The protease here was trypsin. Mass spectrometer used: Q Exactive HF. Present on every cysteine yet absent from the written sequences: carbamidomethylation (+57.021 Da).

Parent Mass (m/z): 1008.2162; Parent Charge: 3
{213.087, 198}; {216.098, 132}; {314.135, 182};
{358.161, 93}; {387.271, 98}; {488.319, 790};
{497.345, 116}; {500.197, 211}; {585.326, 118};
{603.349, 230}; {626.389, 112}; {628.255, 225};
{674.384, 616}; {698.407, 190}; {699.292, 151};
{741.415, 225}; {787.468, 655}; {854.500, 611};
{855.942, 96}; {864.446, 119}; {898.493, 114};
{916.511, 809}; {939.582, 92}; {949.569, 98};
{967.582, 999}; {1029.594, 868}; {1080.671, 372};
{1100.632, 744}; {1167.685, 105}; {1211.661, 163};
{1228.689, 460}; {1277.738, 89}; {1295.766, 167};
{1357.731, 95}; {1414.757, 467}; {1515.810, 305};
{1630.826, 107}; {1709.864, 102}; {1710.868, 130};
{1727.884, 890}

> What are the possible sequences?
{"LGVKVEDLLISQPDTGEQALEIADTLVR": "high, 99%"}

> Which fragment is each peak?
- 967.582: b_9
- 1727.884: y_16
- 1029.594: y_9
- 916.511: y_8
- 488.319: y_4
- 1100.632: y_10
- 787.468: y_7
- 674.384: y_6
- 854.500: b_8
- 1414.757: y_13
- 1228.689: y_11
- 1080.671: b_10
- 1515.810: y_14
- 603.349: y_5
- 628.255: int(PDTGEQ)
- 741.415: b_7
- 500.197: int(PDTGE)
- 213.087: int(PD)
- 314.135: int(PDT)
- 1295.766: b_12
- 1211.661: y_11-17
- 216.098: int(SQ)
- 1710.868: y_16-17
- 864.446: y_16^2+
- 497.345: b_5
- 898.493: y_8-18
- 626.389: b_6
- 1630.826: y_15
- 1709.864: y_16-18
- 949.569: b_9-18
- 387.271: y_3
- 1357.731: y_12
- 358.161: int(EDL)
- 1277.738: b_12-18

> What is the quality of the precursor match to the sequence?
Theoretical m/z 1008.2151; mass error +1.1 ppm.

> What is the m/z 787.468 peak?
The peak at m/z 787.468 belongs to y_7, i.e. the last 7 residues (IADTLVR), charge 1+.

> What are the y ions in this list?
y3, y4, y5, y6, y7, y8, y9, y10, y11, y12, y13, y14, y15 and y16.